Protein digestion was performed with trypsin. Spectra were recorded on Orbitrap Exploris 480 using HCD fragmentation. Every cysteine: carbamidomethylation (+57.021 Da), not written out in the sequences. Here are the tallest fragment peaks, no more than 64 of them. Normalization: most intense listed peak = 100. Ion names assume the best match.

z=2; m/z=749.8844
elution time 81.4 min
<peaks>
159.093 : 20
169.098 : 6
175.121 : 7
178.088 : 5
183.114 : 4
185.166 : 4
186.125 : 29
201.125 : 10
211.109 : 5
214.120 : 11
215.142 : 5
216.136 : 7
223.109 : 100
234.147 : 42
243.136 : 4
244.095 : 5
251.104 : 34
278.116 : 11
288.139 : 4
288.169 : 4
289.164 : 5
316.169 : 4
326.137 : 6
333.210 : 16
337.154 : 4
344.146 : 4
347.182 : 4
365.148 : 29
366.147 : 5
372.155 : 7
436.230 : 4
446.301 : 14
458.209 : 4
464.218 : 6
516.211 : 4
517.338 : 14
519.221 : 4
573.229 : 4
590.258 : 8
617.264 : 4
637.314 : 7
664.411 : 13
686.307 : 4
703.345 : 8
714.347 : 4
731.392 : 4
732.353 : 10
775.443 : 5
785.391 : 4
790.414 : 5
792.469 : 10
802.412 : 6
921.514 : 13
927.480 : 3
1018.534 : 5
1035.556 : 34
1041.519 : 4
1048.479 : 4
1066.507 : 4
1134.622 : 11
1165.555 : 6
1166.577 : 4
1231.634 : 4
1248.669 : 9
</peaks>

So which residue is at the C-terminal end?
K = lysine.

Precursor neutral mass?
1497.754 Da, found by subtracting 1.00728 from the m/z and multiplying the difference by 2.

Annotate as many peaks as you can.
mz,ion
234.15,y2+ +SK
446.30,y4+ +LV
517.34,y5+ +A
664.41,y6+ +F
792.47,y7+ +Q
921.51,y8+ +E
1035.56,y9+ +N
1134.62,y10+ +V
1248.67,y11+ +N
251.10,b2+ +SY
365.15,b3+ +N
464.22,b4+ +V
216.14,y2-H2O+
775.44,y7-NH3+
1018.53,y9-NH3+
1231.63,y11-NH3+
223.11,a2+
337.15,a3+
186.13,int. NV-CO
214.12,int. NV
244.10,int. NE
278.12,int. YN
372.16,int. NEQ
519.22,int. NEQF

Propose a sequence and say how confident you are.
- SYNVNEQFALVSK - firm
Probable second peptide in the scan: EVDINHGDSVVWK, charge 2, m/z 749.38; its peaks: b3+ 344.15, y7+ 790.41, y8+ 927.48, y9+ 1041.52, b11+ 1165.56